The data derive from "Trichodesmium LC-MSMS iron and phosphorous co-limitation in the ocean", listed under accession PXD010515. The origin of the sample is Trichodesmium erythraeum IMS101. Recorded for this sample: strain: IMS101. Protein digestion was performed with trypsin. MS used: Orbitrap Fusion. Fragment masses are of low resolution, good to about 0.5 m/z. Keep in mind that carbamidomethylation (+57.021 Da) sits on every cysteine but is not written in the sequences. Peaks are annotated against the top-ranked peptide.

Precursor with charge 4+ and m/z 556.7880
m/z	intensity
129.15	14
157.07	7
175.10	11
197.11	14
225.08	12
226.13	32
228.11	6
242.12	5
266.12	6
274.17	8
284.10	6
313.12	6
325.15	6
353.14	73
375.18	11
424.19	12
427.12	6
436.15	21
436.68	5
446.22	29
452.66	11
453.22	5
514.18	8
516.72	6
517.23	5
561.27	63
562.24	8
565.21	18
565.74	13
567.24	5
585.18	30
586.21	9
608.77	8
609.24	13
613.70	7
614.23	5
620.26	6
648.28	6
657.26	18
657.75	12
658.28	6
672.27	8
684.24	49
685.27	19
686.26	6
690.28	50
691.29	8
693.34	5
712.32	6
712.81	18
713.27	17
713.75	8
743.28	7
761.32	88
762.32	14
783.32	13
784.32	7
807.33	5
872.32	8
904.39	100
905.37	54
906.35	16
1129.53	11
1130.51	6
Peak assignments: 175.10 = y1 +R | 693.34 = y6 | 807.33 = y7 +N | 904.39 = y8 +P | 452.66 = y8^2+ | 516.72 = y9^2+ +K | 1129.53 = y10 +P | 565.21 = y10^2+ | 609.24 = y11^2+ +S | 657.26 = y12^2+ +P | 266.12 = b2 +HQ | 514.18 = b4 +M(ox)T | 585.18 = b5 +A | 684.24 = b6 +V | 783.32 = b7 +V | 157.07 = y1-H2O | 712.32 = y13-H2O^2+ | 567.24 = b5-H2O | 586.21 = b5 iso1 | 685.27 = b6 iso1 | 784.32 = b7 iso1 | 905.37 = y8 iso1 | 1130.51 = y10 iso1
Interpretation: HQM(ox)TAVVQPSPKPNSGNFLR (0.99)
Modifications: oxidation on M3
Calculated mass: 2223.1219 Da
Explained intensity: 39%
Backbone bonds with an ion: 13 of 19
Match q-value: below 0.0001
Protein match: Glucose-methanol-choline oxidoreductase (Tery_0275, Q119R7)
Precursor neutral mass: 2223.123 Da
Order taken from the database: H1-Q2, M3-T4, S15-L19